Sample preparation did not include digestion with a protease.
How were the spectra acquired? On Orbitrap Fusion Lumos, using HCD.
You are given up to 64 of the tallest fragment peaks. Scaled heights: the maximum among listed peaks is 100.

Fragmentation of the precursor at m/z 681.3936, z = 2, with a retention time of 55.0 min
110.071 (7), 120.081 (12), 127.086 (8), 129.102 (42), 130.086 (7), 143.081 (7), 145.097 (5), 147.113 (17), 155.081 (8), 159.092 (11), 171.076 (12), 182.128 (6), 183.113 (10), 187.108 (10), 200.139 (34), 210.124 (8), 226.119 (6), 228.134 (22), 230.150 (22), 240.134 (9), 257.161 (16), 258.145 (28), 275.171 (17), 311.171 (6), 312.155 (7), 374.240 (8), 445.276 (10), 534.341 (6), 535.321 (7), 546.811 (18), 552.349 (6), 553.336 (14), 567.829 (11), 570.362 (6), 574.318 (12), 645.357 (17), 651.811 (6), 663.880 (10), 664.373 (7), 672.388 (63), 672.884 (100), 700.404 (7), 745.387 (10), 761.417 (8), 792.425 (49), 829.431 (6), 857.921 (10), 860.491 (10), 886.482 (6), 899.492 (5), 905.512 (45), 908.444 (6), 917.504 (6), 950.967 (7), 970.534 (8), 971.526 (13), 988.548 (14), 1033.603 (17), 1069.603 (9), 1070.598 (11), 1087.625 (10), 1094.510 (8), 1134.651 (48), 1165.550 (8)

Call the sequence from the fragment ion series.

The neutral mass is 1360.773 Da for the 2+ precursor at m/z 681.3936.

y series, C-terminal residue first, counted from water plus a proton (19.018):
y1 147.113: +128.095 = K
y2 275.171: +128.058 = Q
y3 374.240: +99.069 = V
y4 445.276: +71.036 = A
y5 574.318: +129.042 = E
y6 645.357: +71.039 = A
y7 792.425: +147.068 = F
y8 905.512: +113.087 = L/I
y9 1033.603: +128.091 = K
y10 1134.651: +101.048 = T
Interval from the last y ion to the full peptide (MH+): 227.13 = a gap, perhaps A + R, or L/I + N, or Q + V

b series (read from the N-terminus; start 1.007, a proton):
b2 228.134: +227.127 = a gap, perhaps A + R, or L/I + N, or Q + V
b(n) 570.362: +342.228 = residues not identified by this step
b(n) 917.504: +347.142 = residues not identified by this step
b(n) 988.548: +71.044 = A
From: last b ion; to: whole peptide (MH+ - H2O); difference: 355.22 = residues not identified by this step

These steps get as far as (227.127 Da)TKLFAEAVQK, leaving the gaps open. L is written for L/I.

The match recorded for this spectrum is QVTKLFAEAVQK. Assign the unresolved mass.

QV weighs 227.127, for the gap of 227.127.
Total: 1360.771 Da calculated, 1360.773 Da from the precursor.

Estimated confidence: very strong
Matched peaks: 147.113 (y1); 275.171 (y2); 374.240 (y3); 445.276 (y4); 574.318 (y5); 645.357 (y6); 792.425 (y7); 905.512 (y8); 1033.603 (y9); 1134.651 (y10); 567.829 (y10^2); 228.134 (b2); 570.362 (b5); 917.504 (b8); 988.548 (b9); 129.102 (y1-18); 130.086 (y1-17); 257.161 (y2-18); 258.145 (y2-17); 210.124 (b2-18); 311.171 (b3-18); 312.155 (b3-17); 552.349 (b5-18); 553.336 (b5-17); 700.404 (b6-17); 899.492 (b8-18); 970.534 (b9-18); 971.526 (b9-17); 1069.603 (b10-18); 200.139 (a2); 672.388 (prec-18^2); 672.884 (prec-17^2); 230.150 (internal TK); 120.081 (immonium F); 1070.598 (b10-18 iso1)